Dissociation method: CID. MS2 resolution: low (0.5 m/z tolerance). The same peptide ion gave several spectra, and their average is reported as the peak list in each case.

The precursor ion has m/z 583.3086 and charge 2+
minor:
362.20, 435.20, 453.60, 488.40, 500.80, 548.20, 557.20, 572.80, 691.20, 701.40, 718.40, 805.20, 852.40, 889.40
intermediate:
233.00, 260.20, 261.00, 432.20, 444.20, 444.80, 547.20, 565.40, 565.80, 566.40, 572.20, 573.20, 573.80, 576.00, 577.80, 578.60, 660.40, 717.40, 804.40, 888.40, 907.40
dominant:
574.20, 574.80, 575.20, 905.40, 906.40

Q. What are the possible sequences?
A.
* FLTSGIDGDIK [very strong, 99%]

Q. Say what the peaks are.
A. parent-H2O²⁺ = 574.20, y9 = 905.40, y9-H2O²⁺ = 444.20, y7 = 717.40, y8 = 804.40, b9-H2O or y9-NH3 = 888.40, y2 = 260.20, y5 = 547.20, y6 = 660.40, y4 = 432.20, y10-H2O²⁺ = 500.80, y7 M+1 = 718.40, b3 = 362.20, y5 M+1 = 548.20

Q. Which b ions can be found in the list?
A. b3.